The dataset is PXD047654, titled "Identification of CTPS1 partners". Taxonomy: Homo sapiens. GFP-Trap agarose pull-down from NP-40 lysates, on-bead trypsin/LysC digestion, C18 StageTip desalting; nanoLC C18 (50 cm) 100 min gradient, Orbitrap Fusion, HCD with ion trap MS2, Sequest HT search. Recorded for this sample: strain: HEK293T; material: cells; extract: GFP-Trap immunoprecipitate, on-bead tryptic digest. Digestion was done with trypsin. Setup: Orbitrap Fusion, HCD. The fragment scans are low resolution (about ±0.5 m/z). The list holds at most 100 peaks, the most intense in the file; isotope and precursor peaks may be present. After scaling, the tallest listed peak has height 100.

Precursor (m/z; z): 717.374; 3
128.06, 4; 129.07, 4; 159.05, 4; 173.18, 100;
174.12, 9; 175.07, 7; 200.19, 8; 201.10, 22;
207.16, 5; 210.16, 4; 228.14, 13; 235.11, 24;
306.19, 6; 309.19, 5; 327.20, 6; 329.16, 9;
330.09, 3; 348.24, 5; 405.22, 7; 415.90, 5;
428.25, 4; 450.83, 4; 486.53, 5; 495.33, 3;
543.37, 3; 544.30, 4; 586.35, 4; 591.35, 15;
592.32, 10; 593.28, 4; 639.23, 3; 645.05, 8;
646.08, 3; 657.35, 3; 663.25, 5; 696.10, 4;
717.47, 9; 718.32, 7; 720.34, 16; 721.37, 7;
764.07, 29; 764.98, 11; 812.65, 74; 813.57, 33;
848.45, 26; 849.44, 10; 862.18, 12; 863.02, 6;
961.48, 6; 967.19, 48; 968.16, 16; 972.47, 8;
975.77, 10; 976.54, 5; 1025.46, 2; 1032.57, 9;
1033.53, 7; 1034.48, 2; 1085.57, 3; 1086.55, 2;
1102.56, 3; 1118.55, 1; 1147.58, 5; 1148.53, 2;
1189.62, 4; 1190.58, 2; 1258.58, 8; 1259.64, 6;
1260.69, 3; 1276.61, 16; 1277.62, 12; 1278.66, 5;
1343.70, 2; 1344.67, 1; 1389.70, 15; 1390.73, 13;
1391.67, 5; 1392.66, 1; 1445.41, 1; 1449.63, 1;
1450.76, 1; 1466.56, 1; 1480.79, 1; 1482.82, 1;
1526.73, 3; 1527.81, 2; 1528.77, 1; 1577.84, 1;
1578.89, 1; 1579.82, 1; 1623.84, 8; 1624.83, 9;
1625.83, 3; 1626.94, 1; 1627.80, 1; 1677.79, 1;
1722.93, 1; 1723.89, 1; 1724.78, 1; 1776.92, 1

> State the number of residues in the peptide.
18 amino acid residues.

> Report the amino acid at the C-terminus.
Arginine, written R.

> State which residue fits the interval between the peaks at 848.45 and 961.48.
The gap is 113.03, which matches leucine or isoleucine (L/I), residue mass 113.08.

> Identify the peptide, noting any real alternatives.
TVQVVPHIT(fo)DAIQEWVMR
Match confidence: probable

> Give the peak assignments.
{"159.05": "immonium W", "173.18": "a2+", "201.10": "b2+", "306.19": "y2+", "329.16": "b3+", "405.22": "y3+", "428.25": "b4+", "586.35": "b11-H2O++", "591.35": "y4+", "720.34": "y5+", "721.37": "y5+ isotope", "764.07": "y12++", "812.65": "y13++", "848.45": "y6+", "849.44": "y6+ isotope", "862.18": "y14++", "961.48": "y7+", "975.77": "y16++", "1032.57": "y8+", "1033.53": "y8+ isotope", "1118.55": "b10+", "1147.58": "y9+", "1148.53": "y9+ isotope", "1189.62": "b11+", "1190.58": "b11+ isotope", "1258.58": "y10-H2O+", "1259.64": "y10-H2O+ isotope", "1276.61": "y10+", "1277.62": "y10+ isotope", "1389.70": "y11+", "1390.73": "y11+ isotope", "1526.73": "y12+", "1527.81": "y12+ isotope", "1623.84": "y13+", "1624.83": "y13+ isotope", "1722.93": "y14+"}

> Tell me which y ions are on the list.
y2, y3, y4, y5, y6, y7, y8, y9, y10, y11, y12, y13, y14 and y16.

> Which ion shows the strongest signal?
m/z 173.18 = a2+; the first 2 residues (TV), charge 1+, minus CO.

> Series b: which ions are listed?
b2, b3, b4, b10 and b11.

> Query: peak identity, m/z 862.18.
The signal at m/z 862.18 corresponds to y14++, namely the last 14 residues (VPHITDAIQEWVMR), charge 2+.